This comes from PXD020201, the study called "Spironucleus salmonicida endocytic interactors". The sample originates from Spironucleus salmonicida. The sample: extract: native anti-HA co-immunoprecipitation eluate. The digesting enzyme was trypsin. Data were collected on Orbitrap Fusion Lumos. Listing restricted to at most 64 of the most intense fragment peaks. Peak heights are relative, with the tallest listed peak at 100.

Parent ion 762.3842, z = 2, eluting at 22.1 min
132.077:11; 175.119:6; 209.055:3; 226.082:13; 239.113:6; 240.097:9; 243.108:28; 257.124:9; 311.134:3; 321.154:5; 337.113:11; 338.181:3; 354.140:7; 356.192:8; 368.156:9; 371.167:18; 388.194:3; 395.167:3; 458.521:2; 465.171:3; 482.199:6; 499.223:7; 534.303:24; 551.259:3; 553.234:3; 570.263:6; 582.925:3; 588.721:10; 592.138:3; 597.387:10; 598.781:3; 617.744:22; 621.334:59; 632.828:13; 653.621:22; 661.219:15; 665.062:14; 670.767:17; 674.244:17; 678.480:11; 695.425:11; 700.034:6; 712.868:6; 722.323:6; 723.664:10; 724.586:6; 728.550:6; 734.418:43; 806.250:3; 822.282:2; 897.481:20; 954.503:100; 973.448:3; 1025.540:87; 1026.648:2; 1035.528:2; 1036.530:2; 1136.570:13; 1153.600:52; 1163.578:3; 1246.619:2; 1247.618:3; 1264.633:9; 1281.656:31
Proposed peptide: NQQQAGYISPVYR [firm, 99%]
Intensity explained: 64% | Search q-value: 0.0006 | Measured neutral mass: 1522.754 Da
Labelled peaks:
132.077:11 <?>; 175.119:6 <y1>; 209.055:3 <?>; 226.082:13 <b2-NH3>; 239.113:6 <?>; 240.097:9 <?>; 243.108:28 <b2>; 257.124:9 <internal QQ>; 311.134:3 <?>; 321.154:5 <y2-NH3>; 337.113:11 <?>; 338.181:3 <y2>; 354.140:7 <b3-NH3>; 356.192:8 <?>; 368.156:9 <?>; 371.167:18 <b3>; 388.194:3 <?>; 395.167:3 <?>; 458.521:2 <?>; 465.171:3 <?>; 482.199:6 <b4-NH3>; 499.223:7 <b4>; 534.303:24 <y4>; 551.259:3 <?>; 553.234:3 <b5-NH3>; 570.263:6 <b5>; 582.925:3 <?>; 588.721:10 <?>; 592.138:3 <?>; 597.387:10 <?>; 598.781:3 <?>; 617.744:22 <?>; 621.334:59 <y5>; 632.828:13 <?>; 653.621:22 <?>; 661.219:15 <?>; 665.062:14 <?>; 670.767:17 <?>; 674.244:17 <?>; 678.480:11 <?>; 695.425:11 <?>; 700.034:6 <?>; 712.868:6 <?>; 722.323:6 <?>; 723.664:10 <?>; 724.586:6 <?>; 728.550:6 <?>; 734.418:43 <y6>; 806.250:3 <?>; 822.282:2 <?>; 897.481:20 <y7>; 954.503:100 <y8>; 973.448:3 <?>; 1025.540:87 <y9>; 1026.648:2 <?>; 1035.528:2 <?>; 1036.530:2 <?>; 1136.570:13 <y10-NH3>; 1153.600:52 <y10>; 1163.578:3 <?>; 1246.619:2 <?>; 1247.618:3 <?>; 1264.633:9 <y11-NH3>; 1281.656:31 <y11>